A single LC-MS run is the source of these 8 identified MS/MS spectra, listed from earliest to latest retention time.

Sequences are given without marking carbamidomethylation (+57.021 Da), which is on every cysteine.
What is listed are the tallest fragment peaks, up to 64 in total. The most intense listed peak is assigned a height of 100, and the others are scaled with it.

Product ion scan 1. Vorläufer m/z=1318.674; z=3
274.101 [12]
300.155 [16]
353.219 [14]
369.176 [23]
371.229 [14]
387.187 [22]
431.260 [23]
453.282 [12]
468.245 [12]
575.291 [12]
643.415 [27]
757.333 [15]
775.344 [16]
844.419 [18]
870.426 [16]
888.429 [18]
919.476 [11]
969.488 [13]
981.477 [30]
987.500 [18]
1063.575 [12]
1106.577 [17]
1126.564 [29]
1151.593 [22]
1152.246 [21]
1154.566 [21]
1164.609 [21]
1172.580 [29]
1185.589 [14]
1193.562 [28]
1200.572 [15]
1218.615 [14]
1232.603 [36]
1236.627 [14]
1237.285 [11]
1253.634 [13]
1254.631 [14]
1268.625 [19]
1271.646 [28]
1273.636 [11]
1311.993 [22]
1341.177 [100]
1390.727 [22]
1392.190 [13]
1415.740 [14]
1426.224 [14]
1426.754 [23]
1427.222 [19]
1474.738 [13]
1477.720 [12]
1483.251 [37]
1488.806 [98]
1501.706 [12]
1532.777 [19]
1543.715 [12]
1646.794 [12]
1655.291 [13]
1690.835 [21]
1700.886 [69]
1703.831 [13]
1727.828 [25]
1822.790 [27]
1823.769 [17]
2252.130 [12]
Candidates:
1) ELGVSSSDLVNAVPKEDFGGLHPDPNLTYAADLVNAVK at M+2 | 85%
2) something else | 15%
Cleavages seen: 16 of 37
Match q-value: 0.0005
Fragment assignments:
m/z 1341.177: y25++
m/z 1488.806: y14
m/z 1700.886: y16
m/z 1483.251: y28++
m/z 1232.603: b24++
m/z 1172.580: b12
m/z 1126.564: b22++
m/z 1271.646: b13
m/z 643.415: y6
m/z 431.260: y4
m/z 1390.727: y26++
m/z 1311.993: p-H2O+++
m/z 1164.609: y11
m/z 1154.566: b12-H2O
m/z 1532.777: y29++
m/z 888.429: b9
m/z 987.500: b10
m/z 1106.577: y21++
m/z 870.426: b9-H2O
m/z 300.155: b3
m/z 775.344: b8
m/z 757.333: b8-H2O
m/z 1254.631: b13-NH3
m/z 1426.224: y27++
m/z 969.488: b10-H2O
m/z 1253.634: b13-H2O
m/z 1474.738: y28-NH3++
m/z 1655.291: b32++
m/z 468.245: b5-H2O
m/z 1063.575: y10
m/z 2252.130: b22
m/z 1646.794: b32-NH3++
m/z 1237.285: y36+++
m/z 919.476: y17++

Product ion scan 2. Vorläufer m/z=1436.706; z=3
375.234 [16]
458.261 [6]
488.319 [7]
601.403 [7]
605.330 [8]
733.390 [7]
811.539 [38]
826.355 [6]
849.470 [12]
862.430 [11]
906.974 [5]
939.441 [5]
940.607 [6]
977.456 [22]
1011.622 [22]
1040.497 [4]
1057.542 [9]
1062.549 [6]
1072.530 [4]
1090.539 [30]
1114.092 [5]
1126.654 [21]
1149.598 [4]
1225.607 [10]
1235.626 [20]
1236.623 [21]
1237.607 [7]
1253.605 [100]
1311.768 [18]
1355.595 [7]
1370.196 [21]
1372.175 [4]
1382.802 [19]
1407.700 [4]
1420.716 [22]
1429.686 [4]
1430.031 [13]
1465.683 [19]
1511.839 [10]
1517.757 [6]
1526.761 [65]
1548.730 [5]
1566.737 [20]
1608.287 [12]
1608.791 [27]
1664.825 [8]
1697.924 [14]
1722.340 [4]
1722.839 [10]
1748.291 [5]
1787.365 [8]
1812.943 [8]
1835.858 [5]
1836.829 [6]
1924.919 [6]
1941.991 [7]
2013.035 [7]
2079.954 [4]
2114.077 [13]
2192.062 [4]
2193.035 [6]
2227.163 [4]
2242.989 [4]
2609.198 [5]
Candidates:
1) KSELFQEDLYPDTPGDTAAITAEDWEAGKDAEPILISLR at M+3 | 99%
Cleavages seen: 26 of 38
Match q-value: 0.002
Fragment assignments:
m/z 1253.605: b10
m/z 1526.761: y29++
m/z 811.539: y7
m/z 1090.539: b9
m/z 1608.791: y30++ M+1
m/z 977.456: b8
m/z 1420.716: y27++
m/z 1011.622: y9
m/z 1126.654: y10
m/z 1370.196: y26++
m/z 1566.737: b13
m/z 1465.683: b12
m/z 1382.802: y13
m/z 1311.768: y12
m/z 375.234: y3
m/z 1697.924: y15
m/z 1430.031: p-NH3+++
m/z 2114.077: y19
m/z 849.470: y15++
m/z 1608.287: y30++
m/z 862.430: b7
m/z 1511.839: y14
m/z 1225.607: a10
m/z 1722.839: y32++ M+1
m/z 1057.542: y19++
m/z 605.330: b5
m/z 1664.825: y31++
m/z 1812.943: y16
m/z 488.319: y4
m/z 601.403: y5
m/z 733.390: b6
m/z 2013.035: y18
m/z 1941.991: y17
m/z 1517.757: y29-H2O++
m/z 458.261: b4
m/z 1062.549: a9
m/z 1114.092: y20++
m/z 1548.730: b13-H2O
m/z 1835.858: b16
m/z 906.974: y16++
m/z 1072.530: b9-H2O
m/z 2192.062: b20
m/z 2227.163: y20
m/z 1429.686: p-H2O+++
m/z 1722.340: y32++
m/z 1149.598: y21++

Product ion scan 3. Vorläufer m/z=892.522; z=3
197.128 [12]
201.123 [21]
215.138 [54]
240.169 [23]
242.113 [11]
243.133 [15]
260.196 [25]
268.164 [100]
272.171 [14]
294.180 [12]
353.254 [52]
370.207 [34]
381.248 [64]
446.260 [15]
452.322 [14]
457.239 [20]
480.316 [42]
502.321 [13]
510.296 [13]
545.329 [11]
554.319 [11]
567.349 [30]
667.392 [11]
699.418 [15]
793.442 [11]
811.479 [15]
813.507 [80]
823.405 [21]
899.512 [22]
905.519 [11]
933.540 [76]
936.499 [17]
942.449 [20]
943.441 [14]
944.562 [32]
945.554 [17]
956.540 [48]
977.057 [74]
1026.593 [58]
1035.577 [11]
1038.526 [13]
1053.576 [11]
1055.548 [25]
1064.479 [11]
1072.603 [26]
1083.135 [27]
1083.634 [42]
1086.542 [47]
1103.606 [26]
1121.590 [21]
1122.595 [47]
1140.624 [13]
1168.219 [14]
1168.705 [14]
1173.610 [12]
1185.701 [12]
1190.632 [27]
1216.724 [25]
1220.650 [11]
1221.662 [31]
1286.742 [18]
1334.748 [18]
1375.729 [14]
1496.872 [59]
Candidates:
1) EIPGLIVSPGSKPITLQMPTILEIK at M+1 | 98%
Cleavages seen: 13 of 24
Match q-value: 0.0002
Fragment assignments:
m/z 268.164: internal IPG
m/z 813.507: y7
m/z 933.540: y17++
m/z 977.057: y18++
m/z 381.248: internal IPGL
m/z 1496.872: y13
m/z 1026.593: y19++
m/z 215.138: a2
m/z 1083.634: y20++ M+1
m/z 480.316: internal PGLIV
m/z 370.207: internal PGSK
m/z 944.562: y8
m/z 567.349: internal PGLIVS
m/z 1083.135: y20++
m/z 1072.603: y9
m/z 260.196: y2
m/z 1216.724: y23++
m/z 1286.742: y11
m/z 945.554: b10-H2O
m/z 699.418: y6-NH3
m/z 243.133: b2
m/z 811.479: y23+++
m/z 502.321: y4
m/z 510.296: b5
m/z 1185.701: y10
m/z 554.319: internal PTILE
m/z 242.113: internal SPG

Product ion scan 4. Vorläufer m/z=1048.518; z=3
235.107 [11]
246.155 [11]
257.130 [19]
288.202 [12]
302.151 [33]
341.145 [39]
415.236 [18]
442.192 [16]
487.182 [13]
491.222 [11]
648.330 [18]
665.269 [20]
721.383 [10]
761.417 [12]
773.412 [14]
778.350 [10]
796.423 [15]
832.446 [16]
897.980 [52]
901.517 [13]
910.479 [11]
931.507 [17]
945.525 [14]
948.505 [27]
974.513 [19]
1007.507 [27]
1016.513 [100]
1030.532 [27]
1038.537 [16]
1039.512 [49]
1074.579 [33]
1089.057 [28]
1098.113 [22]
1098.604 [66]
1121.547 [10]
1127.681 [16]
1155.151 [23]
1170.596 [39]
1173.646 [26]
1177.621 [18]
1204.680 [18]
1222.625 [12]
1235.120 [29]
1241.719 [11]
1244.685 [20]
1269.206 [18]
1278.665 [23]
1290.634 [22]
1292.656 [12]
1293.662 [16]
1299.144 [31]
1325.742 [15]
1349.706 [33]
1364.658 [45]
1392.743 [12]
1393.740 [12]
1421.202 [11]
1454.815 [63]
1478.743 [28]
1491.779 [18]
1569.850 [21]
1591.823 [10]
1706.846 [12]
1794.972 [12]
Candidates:
1) VAMLMQEYTQSGGVRPFGVSLLICGWDK at M+1 | 90%
Cleavages seen: 11 of 27
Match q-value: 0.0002
Fragment assignments:
m/z 1364.658: y24++
m/z 1170.596: y21++
m/z 302.151: b3
m/z 1299.144: y23++
m/z 1235.120: y22++
m/z 1089.057: y20++
m/z 1290.634: y23-NH3++
m/z 665.269: y5
m/z 974.513: y18++
m/z 415.236: b4
m/z 1491.779: y13
m/z 1038.537: y19++
m/z 1421.202: y25++
m/z 778.350: y6

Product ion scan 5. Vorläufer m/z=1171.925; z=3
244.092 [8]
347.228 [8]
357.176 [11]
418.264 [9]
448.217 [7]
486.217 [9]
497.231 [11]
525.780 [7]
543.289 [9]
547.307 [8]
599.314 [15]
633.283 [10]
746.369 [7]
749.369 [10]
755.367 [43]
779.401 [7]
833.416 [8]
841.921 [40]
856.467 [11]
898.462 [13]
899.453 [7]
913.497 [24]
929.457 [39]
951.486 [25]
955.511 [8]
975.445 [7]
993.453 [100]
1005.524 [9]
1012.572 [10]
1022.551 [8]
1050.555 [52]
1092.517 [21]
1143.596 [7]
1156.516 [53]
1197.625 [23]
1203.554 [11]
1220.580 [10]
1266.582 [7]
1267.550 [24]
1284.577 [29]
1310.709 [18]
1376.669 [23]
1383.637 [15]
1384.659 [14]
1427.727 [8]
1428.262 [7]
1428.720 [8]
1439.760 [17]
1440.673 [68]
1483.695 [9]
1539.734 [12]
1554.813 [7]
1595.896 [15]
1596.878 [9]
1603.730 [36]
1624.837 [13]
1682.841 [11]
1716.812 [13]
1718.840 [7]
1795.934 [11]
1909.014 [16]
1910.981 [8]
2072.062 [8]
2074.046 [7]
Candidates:
1) SAIRDPDPVVFLENELLYGVQYPM[Oxidation]SDEALSK at M+2 | 98%
Cleavages seen: 19 of 30
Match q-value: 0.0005
Fragment assignments:
m/z 993.453: y9
m/z 1440.673: y13
m/z 1156.516: y10
m/z 1050.555: b10
m/z 755.367: b7
m/z 841.921: b15++
m/z 929.457: y9-CH4SO
m/z 1603.730: y14
m/z 1284.577: y11
m/z 951.486: b9
m/z 1267.550: y11-NH3
m/z 1376.669: y13-CH4SO
m/z 1197.625: b11
m/z 1092.517: y19-H2O++
m/z 1310.709: b12
m/z 1439.760: b13
m/z 1909.014: b17
m/z 599.314: b11++
m/z 1383.637: y12
m/z 898.462: b16++
m/z 1716.812: y15
m/z 1539.734: y14-CH4SO
m/z 497.231: y9++
m/z 1795.934: b16
m/z 1682.841: b15
m/z 357.176: internal LEN
m/z 749.369: y7
m/z 1220.580: y11-CH4SO
m/z 543.289: b5
m/z 418.264: y4
m/z 486.217: internal LENE
m/z 547.307: y5
m/z 244.092: internal EN
m/z 2072.062: b18
m/z 347.228: y3
m/z 833.416: b15-NH3++
m/z 448.217: internal YGVQ
m/z 975.445: y9-H2O
m/z 525.780: b10++

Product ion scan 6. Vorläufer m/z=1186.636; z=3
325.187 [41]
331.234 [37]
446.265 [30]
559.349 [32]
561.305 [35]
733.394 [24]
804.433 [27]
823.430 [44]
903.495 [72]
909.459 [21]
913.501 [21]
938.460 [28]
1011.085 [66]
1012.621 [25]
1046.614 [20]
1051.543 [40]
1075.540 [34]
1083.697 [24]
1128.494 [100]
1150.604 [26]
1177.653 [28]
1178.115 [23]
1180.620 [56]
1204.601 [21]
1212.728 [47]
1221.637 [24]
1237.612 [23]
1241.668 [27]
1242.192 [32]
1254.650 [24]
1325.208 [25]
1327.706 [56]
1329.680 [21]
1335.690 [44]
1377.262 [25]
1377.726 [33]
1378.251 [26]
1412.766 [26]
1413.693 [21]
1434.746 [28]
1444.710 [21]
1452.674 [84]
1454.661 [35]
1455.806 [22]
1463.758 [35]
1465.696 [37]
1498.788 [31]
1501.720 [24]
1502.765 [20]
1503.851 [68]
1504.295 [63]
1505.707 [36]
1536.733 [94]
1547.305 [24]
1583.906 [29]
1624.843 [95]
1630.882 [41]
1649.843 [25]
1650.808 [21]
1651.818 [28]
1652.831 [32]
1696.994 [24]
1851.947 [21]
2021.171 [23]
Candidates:
1) KFGLDATAVGDEGGFAPNILENKEALNLILDAIK at M+1 | 99%
Cleavages seen: 17 of 33
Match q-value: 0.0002
Fragment assignments:
m/z 1536.733: b16
m/z 903.495: b9
m/z 1011.085: y18++
m/z 1327.706: y25++
m/z 1180.620: p-NH3+++
m/z 1212.728: y11
m/z 325.187: internal PNI
m/z 1465.696: b15
m/z 331.234: y3
m/z 561.305: b5
m/z 1075.540: b11
m/z 559.349: y5
m/z 1498.788: y29++
m/z 446.265: y4
m/z 1583.906: y14
m/z 1434.746: b28-NH3++
m/z 804.433: b8
m/z 1241.668: y23++
m/z 1412.766: y27++
m/z 1012.621: y9
m/z 1377.262: y26++
m/z 1083.697: y10
m/z 1547.305: b30-H2O++
m/z 1696.994: y15
m/z 733.394: b7
m/z 1237.612: b24++
m/z 2021.171: y18
m/z 1329.680: b26++
m/z 1204.601: b12
m/z 1046.614: y19++

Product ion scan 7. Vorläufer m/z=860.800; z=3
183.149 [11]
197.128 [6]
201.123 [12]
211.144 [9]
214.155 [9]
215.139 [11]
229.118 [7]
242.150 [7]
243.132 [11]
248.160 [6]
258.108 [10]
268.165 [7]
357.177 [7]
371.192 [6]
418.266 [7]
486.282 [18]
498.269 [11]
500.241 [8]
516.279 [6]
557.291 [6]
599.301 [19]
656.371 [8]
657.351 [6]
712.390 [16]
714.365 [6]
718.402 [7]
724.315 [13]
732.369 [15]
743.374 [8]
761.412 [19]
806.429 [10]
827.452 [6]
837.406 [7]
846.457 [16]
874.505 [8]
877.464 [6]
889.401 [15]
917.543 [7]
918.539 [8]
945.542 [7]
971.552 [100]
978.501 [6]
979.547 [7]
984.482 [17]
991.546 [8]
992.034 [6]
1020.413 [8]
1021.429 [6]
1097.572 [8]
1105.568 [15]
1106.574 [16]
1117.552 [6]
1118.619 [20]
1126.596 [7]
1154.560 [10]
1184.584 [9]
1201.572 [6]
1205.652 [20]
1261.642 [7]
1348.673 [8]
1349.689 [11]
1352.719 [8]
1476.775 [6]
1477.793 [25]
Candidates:
1) LEQEVLPLGFTFSFPLSQQGLTK at M+1 | 99%
Cleavages seen: 14 of 22
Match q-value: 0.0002
Fragment assignments:
m/z 971.552: y9
m/z 1205.652: y11
m/z 1118.619: y10
m/z 761.412: y7
m/z 599.301: b5
m/z 486.282: y9++
m/z 712.390: b6
m/z 201.123: y4-NH3++
m/z 215.139: a2
m/z 243.132: b2
m/z 183.149: internal LP-CO
m/z 258.108: internal EQ
m/z 211.144: internal LP
m/z 500.241: b4
m/z 874.505: y8
m/z 1352.719: y12
m/z 656.371: y6-H2O
m/z 357.177: internal QEV
m/z 268.165: internal PLG
m/z 229.118: internal EV
m/z 418.266: y4
m/z 979.547: b9
m/z 877.464: y16-NH3++
m/z 248.160: y2
m/z 371.192: b3
m/z 657.351: y6-NH3
m/z 516.279: internal PLGFT

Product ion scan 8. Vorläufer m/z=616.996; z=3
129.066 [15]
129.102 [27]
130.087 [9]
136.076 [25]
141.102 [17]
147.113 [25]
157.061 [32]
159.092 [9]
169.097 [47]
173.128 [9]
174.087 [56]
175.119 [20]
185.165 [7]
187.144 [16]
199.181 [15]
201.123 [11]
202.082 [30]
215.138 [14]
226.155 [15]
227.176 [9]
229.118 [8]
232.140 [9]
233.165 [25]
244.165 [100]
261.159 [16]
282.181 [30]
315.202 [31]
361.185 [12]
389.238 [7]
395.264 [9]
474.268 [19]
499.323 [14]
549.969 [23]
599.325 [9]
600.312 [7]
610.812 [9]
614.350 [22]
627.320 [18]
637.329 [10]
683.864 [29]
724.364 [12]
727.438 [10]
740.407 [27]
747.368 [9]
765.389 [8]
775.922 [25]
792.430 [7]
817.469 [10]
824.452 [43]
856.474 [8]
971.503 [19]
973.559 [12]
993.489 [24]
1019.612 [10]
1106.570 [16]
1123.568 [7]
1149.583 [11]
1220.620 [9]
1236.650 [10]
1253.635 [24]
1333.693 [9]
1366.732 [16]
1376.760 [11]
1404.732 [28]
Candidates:
1) NSPAIIFIDELDAIAPK with a sodium ion in place of a proton (+21.982 Da); the site is not settled | 90%
Fragment assignments:
m/z 244.165: y2
m/z 174.087: a2
m/z 169.097: internal PA
m/z 824.452: y15++
m/z 315.202: y3
m/z 282.181: internal PAI
m/z 202.082: b2
m/z 683.864: y12++
m/z 129.102: y1-H2O
m/z 740.407: y13++
m/z 775.922: y14++
m/z 147.113: y1
m/z 233.165: internal IF-CO
m/z 1253.635: y11
m/z 549.969: y15+++
m/z 614.350: y6
m/z 627.320: y11++
m/z 141.102: internal PA-CO
m/z 261.159: internal IF
m/z 1106.570: y10
m/z 1366.732: y12
m/z 199.181: internal II-CO
m/z 226.155: y2-H2O
m/z 499.323: y5
m/z 201.123: internal LD-CO
m/z 727.438: y7
m/z 130.087: y1-NH3
m/z 395.264: internal PAII
m/z 227.176: internal II
m/z 229.118: internal LD
m/z 856.474: y8

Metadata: Sample from Nasonia vitripennis. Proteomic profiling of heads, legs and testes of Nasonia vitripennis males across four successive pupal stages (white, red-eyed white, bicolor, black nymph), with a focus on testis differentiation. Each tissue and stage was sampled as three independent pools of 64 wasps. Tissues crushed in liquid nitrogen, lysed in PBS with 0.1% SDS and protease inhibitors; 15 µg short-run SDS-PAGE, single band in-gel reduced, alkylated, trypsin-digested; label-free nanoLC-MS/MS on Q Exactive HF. The proteins were cleaved with trypsin. The mass spectrometer was Q Exactive HF.